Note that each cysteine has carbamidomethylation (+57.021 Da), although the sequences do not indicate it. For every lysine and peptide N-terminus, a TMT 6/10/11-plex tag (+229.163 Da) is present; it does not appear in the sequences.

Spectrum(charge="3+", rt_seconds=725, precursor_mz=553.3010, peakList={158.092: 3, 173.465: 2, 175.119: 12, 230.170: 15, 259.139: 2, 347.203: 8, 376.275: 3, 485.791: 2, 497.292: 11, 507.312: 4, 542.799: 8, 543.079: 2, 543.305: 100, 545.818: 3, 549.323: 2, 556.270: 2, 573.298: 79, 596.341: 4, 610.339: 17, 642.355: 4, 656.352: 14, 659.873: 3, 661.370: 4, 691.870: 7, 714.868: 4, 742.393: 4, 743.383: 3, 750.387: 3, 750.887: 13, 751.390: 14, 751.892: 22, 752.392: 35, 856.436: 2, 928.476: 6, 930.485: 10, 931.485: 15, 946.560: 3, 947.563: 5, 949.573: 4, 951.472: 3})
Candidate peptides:
1. GYYKDPEATR [very high, 99%]
Mods: only the fixed ones
Molecular formula: C69[13C]8H118N16[15N]2O22
Calculated monoisotopic mass: 1656.8877 Da
Precursor mass error: -3.9 ppm
Protein's organism: Chaetomium thermophilum
Stretches of unproven order: G1-K4, P6-E7
Interpreted peaks: 158.09: y1-NH3+, 175.12: y1+, 230.17: intact tag, 259.14: y2-NH3+, 347.20: y3+, 485.79: b4++, 543.31: b5++, 556.27: y5-NH3+, 573.30: y5+, 656.35: b7++, 691.87: b8++, 742.39: b9++

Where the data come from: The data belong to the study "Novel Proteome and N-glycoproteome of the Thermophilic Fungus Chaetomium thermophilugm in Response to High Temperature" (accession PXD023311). The analysed material came from Thermochaetoides thermophila. Protein digestion was performed with trypsin. The instrument was Q Exactive Plus, and the fragmentation method was HCD.